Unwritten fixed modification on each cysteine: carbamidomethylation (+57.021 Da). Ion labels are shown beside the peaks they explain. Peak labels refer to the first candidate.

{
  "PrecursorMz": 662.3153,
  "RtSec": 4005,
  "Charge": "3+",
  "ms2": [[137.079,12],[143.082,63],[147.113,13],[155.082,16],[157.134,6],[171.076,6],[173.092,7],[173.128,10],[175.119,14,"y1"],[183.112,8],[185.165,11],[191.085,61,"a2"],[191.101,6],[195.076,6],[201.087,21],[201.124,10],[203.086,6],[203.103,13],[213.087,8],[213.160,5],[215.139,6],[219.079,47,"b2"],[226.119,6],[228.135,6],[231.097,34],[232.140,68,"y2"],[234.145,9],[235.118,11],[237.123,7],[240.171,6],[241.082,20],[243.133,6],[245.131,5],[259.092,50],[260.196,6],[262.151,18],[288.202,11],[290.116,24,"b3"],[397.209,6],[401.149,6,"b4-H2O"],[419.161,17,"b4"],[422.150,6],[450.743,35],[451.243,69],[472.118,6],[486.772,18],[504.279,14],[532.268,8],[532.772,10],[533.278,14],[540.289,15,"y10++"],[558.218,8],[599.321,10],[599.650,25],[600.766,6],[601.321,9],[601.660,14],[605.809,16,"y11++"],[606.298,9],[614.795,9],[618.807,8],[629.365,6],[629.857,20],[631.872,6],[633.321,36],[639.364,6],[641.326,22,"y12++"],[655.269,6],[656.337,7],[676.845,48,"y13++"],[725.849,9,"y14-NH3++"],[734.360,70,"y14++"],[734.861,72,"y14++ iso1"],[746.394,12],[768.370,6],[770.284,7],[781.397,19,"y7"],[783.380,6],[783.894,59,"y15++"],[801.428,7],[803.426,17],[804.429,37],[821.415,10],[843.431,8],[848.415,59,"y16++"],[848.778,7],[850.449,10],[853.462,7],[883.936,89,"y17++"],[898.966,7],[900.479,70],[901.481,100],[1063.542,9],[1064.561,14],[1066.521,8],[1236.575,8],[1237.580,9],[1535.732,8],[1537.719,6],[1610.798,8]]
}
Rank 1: SMAEVDAAMAARPHSIDGR
Est. probability: 99%
Modified residues: none
Molecular formula: C80H133N27O28S2
Calculated mass: 1983.9255 Da
Protein: Heterogeneous nuclear ribonucleoproteins A2/B1 (Hnrnpa2b1, O88569)
Precursor neutral mass: 1983.924 Da

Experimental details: The biological source of the sample is Mus musculus. Sample conditions: material: retina; genotype: wild type; health: healthy; time: postnatal day 38; setting: dark rearing to postnatal day 28, then cyclic light rearing for 9 days; sex: female. Proteolytic enzyme: trypsin. How were the spectra acquired? On Q Exactive, using HCD.